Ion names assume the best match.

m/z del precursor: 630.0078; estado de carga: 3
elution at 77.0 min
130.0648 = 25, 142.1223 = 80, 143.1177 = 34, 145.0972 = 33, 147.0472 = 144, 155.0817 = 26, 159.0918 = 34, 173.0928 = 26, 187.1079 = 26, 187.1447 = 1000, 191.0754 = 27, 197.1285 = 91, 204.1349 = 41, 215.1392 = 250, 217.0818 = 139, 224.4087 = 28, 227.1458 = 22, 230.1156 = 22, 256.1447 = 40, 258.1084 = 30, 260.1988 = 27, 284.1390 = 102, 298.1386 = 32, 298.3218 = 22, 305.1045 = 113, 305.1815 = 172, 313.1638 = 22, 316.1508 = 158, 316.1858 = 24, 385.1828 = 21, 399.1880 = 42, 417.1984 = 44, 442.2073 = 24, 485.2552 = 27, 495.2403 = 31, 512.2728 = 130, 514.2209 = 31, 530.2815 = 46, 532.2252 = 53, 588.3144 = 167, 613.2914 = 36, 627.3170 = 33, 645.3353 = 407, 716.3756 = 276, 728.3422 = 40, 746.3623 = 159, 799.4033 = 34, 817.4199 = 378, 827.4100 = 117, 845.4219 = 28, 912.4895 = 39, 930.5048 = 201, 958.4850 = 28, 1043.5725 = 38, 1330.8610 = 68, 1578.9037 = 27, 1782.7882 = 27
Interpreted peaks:
y2	204.13
y3	305.18
y5	588.31
y6	645.34
y7	716.38
y8	817.42
y9	930.50
b2	215.14
b3	316.19
b5	530.28
b7	746.36
b8	845.42
y2-NH3	187.11
y8-H2O	799.40
y9-H2O	912.49
b2-H2O	197.13
b5-H2O	512.27
b7-H2O	728.34
b8-H2O	827.41
a2	187.14
internal TA-CO	145.10
internal GP	155.08
internal TA	173.09
internal TD	217.08
internal TAG	230.12
internal PW-CO	256.14
internal PW	284.14
internal TDV-H2O	298.14
internal TDV	316.15
internal TDVT	417.20
internal GPWT	442.21
imm. W	159.09
Best candidate: TITDVTDVILTAGPWTGK
Conf.: 99%
PTMs: none
Theoretical neutral mass: 1886.9989 Da
Precursor mass error: +1.4 ppm
Explained intensity: 81%
Taxon: Sordaria macrospora

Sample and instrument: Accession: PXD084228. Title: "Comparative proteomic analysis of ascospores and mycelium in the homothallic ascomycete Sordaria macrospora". Species: Sordaria macrospora. The peptides result from digestion with trypsin. The peptide ions were fragmented by HCD; the mass spectrometer was Q Exactive HF.